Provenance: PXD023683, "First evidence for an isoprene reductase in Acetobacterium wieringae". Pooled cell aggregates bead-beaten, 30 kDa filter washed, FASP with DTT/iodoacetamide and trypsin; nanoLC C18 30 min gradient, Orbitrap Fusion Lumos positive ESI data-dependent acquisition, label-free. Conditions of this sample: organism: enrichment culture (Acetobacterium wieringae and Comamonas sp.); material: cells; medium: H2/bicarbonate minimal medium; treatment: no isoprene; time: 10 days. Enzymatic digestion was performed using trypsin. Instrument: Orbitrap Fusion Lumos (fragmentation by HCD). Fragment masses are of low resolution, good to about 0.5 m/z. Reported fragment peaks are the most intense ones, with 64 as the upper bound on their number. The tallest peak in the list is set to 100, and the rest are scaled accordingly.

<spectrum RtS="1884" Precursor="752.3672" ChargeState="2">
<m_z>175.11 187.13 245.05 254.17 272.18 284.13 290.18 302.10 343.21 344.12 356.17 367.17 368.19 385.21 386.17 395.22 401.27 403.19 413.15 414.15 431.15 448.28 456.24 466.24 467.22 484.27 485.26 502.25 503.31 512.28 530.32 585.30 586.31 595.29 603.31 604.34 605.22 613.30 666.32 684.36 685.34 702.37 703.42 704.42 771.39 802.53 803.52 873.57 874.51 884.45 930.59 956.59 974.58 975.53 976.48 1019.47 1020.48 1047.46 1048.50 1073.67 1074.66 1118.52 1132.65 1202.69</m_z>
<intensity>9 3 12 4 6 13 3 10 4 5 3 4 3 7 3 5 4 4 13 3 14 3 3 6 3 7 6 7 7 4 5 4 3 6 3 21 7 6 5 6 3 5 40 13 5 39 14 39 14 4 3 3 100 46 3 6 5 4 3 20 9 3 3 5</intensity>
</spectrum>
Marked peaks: y1 +R at 175.11, y2 +D at 290.18, y4 +NV at 503.31, y5 +T at 604.34, y6 +V at 703.42, y7 +V at 802.53, y8 +A at 873.57, y9 +T at 974.58, y10 +V at 1073.67, y11 +E at 1202.69, b2 +EG at 187.13, b3 +D at 302.10, b4 +E at 431.15, b5 +V at 530.32, b7 +TA at 702.37, y2-H2O at 272.18, y9-H2O at 956.59, b3-H2O at 284.13, b4-H2O at 413.15, b5-H2O at 512.28, b6-H2O at 613.30, b7-H2O at 684.36, a4 at 403.19, a5 at 502.25, a6 at 603.31, y5 isotope at 605.22, y6 isotope at 704.42, y7 isotope at 803.52, y8 isotope at 874.51, y9 isotope at 975.53, y10 isotope at 1074.66
Possible peptides: {"EGDEVTAVVTNVDR": "very strong"}
Elemental formula: C61H102N18O26
Theoretical neutral mass: 1502.7213 Da
Precursor mass error: -0.9 ppm
Observed mass: 1502.720 Da
Order not shown by the fragments: E1-G2, N11-V12